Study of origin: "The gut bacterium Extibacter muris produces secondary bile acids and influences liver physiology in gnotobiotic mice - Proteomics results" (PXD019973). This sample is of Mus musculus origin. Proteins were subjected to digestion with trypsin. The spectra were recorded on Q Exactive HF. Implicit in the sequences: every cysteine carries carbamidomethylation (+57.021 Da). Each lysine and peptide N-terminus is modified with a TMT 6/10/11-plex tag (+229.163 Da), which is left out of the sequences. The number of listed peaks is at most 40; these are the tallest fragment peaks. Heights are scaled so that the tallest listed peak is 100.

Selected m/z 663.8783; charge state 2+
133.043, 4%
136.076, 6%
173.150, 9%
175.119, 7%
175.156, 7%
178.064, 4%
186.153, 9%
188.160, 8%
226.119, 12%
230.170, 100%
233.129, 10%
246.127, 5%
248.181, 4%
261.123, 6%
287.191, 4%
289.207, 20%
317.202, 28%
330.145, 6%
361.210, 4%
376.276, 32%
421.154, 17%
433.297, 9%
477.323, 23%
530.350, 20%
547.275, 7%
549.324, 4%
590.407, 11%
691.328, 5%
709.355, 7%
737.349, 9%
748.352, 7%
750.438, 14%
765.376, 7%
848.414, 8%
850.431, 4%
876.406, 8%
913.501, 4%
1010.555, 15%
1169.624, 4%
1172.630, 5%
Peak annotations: 376.276 y1, 477.323 y2, 590.407 y3, 750.438 y4, 913.501 y5, 1010.555 y6, 317.202 b1, 737.349 b4, 850.431 b5, 289.207 a1, 549.324 a3, 709.355 a4, 421.154 int(PYC), 133.043 imm. C(cam), 136.076 imm. Y, 230.170 intact tag
Hits: {"SPYCITK": "confident"}
PTMs: only the fixed ones | Precursor mass error: +0.1 ppm | Backbone bonds with an ion: 6 of 6 | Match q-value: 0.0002 | Protein match: D-beta-hydroxybutyrate dehydrogenase, mitochondrial (Bdh1, Q80XN0) | Species: Mus musculus | Measured neutral mass: 1325.742 Da